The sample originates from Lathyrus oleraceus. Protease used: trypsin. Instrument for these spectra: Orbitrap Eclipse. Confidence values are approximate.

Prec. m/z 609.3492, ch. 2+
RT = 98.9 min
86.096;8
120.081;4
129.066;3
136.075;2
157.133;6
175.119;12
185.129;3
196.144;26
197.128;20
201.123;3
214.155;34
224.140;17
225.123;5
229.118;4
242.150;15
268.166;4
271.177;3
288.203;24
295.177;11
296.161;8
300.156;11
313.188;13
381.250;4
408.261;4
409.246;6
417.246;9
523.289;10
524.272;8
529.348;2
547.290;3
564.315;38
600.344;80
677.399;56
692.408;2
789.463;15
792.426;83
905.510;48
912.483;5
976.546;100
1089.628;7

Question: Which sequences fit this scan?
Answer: QLALDIFELR (99%)

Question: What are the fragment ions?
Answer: 175.119 is y1, 288.203 is y2, 417.246 is y3, 564.315 is y4, 677.399 is y5, 792.426 is y6, 905.510 is y7, 976.546 is y8, 1089.628 is y9, 242.150 is b2, 313.188 is b3, 271.177 is y2-NH3, 547.290 is y4-NH3, 224.140 is b2-H2O, 225.123 is b2-NH3, 295.177 is b3-H2O, 296.161 is b3-NH3, 408.261 is b4-H2O, 409.246 is b4-NH3, 523.289 is b5-H2O, 524.272 is b5-NH3, 912.483 is b8-H2O, 214.155 is a2, 600.344 is precursor-H2O++, 157.133 is internal LA-CO, 185.129 is internal LA, 201.123 is internal LD-CO, 229.118 is internal LD, 300.156 is internal ALD, 86.096 is immonium L/I, 120.081 is immonium F

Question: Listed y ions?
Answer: y1, y2, y3, y4, y5, y6, y7, y8 and y9.

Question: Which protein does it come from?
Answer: AT1G65230-like protein (KIW84_033412, A0A9D4XWK2, Pisum sativum), residues 134 to 143.